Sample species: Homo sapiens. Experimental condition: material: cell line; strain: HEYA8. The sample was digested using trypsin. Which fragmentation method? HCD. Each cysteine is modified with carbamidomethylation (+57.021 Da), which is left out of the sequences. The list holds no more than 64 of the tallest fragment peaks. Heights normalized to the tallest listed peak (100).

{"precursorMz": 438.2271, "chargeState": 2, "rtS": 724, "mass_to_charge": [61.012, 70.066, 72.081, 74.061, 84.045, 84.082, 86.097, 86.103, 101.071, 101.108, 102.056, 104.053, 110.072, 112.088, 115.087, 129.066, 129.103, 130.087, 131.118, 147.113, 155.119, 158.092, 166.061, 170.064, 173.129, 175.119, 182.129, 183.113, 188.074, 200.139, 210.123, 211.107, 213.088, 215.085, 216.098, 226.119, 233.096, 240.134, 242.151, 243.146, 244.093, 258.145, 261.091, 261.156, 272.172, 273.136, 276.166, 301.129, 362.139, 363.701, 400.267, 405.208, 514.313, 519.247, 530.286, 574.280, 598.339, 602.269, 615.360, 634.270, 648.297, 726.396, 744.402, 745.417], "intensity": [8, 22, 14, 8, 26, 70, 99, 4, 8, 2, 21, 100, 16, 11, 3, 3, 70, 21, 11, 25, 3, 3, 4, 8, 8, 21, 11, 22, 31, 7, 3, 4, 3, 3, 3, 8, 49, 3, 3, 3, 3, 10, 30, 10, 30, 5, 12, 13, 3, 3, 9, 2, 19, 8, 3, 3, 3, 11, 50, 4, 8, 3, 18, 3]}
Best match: METNKPR
Confidence: 99%
Modified residues: none; Molecular formula: C35H62N12O12S; Precursor error: +7.5 ppm; Intensity explained: 50%; Species: Homo sapiens; Measured neutral mass: 874.440 Da; Order taken from the database: none
Labelled peaks: 70.07 imm. P, 74.06 imm. T, 84.05 imm. E-H2O, 84.08 imm. K-NH3, 101.11 imm. K, 102.06 imm. E, 104.05 imm. M, 112.09 imm. R-NH3, 158.09 y1-NH3, 175.12 y1, 233.10 a2, 261.09 b2, 272.17 y2, 362.14 b3, 363.70 y6-H2O++, 400.27 y3, 514.31 y4, 615.36 y5, 726.40 y6-H2O, 744.40 y6